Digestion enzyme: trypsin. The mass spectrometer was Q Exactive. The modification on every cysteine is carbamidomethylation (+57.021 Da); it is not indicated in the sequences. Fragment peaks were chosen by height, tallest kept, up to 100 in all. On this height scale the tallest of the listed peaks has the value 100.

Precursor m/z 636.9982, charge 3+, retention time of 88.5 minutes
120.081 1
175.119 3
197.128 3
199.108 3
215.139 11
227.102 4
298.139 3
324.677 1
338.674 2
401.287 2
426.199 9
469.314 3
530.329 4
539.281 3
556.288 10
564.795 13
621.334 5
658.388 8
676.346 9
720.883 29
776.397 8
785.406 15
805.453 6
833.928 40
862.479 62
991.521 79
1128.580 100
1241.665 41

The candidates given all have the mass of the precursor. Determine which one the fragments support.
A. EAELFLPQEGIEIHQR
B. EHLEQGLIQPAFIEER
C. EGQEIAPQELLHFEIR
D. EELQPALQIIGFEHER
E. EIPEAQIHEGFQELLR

Answer: E
Matched b and y ions by option: 1 for A, 1 for B, 1 for C, 5 for D and 14 for E.

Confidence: 0.99
Peak identities: imm(F) (120.081) | y(1)+ (175.119) | internal PE-CO (199.108) | a(2)+ (215.139) | internal PE (227.102) | internal PEA (298.139) | y(3)+ (401.287) | internal PEAQ (426.199) | y(4)+ (530.329) | internal PEAQI (539.281) | y(14)+++ (556.288) | y(9)++ (564.795) | y(10)++ (621.334) | y(5)+ (658.388) | internal PEAQIH (676.346) | y(12)++ (720.883) | y(13)-H2O++ (776.397) | y(13)++ (785.406) | y(6)+ (805.453) | y(14)++ (833.928) | y(7)+ (862.479) | y(8)+ (991.521) | y(9)+ (1128.580) | y(10)+ (1241.665)